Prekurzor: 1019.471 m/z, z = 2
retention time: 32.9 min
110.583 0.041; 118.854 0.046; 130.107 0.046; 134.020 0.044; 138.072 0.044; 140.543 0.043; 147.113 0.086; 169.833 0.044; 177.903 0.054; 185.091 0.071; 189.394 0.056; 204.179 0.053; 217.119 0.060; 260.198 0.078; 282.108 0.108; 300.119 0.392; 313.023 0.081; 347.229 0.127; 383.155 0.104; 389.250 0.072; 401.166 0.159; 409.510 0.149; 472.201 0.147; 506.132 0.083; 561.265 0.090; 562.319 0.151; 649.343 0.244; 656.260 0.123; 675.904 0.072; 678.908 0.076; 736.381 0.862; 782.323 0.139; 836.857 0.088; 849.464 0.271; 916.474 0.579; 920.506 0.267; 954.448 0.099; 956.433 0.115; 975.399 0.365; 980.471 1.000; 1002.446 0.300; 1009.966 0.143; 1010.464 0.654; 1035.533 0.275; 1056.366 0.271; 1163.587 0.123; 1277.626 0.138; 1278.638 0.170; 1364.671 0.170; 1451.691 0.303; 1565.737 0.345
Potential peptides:
  PSDTANSSNQDALSSNTSLK picked at isotope +1: 90%
Mods: none
Monoisotopic mass: 2035.9294 Da
Explained intensity: 57%
Source protein: ER membrane protein complex subunit 5 (MMGT1, Q8N4V1)
Order not fixed by the main ion series: P1-S2, N16-T17
Annotated peaks:
m/z 147.113: y(1)
m/z 260.198: y(2)
m/z 347.229: y(3)
m/z 562.319: y(5)
m/z 649.343: y(6)
m/z 736.381: y(7)
m/z 849.464: y(8)
m/z 920.506: y(9)
m/z 1035.533: y(10)
m/z 1163.587: y(11)
m/z 1277.626: y(12)
m/z 1364.671: y(13)
m/z 1451.691: y(14)
m/z 1565.737: y(15)
m/z 185.091: b(2)
m/z 300.119: b(3)
m/z 401.166: b(4)
m/z 472.201: b(5)
m/z 282.108: b(3)-H2O
m/z 383.155: b(4)-H2O
m/z 656.260: b(7)-NH3
m/z 1009.966: precursor-H2O(2+)
m/z 1010.464: precursor-NH3(2+)
m/z 1278.638: y(12) M+1

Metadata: Organism: Homo sapiens. Cleaved with trypsin. Ions fragmented via HCD.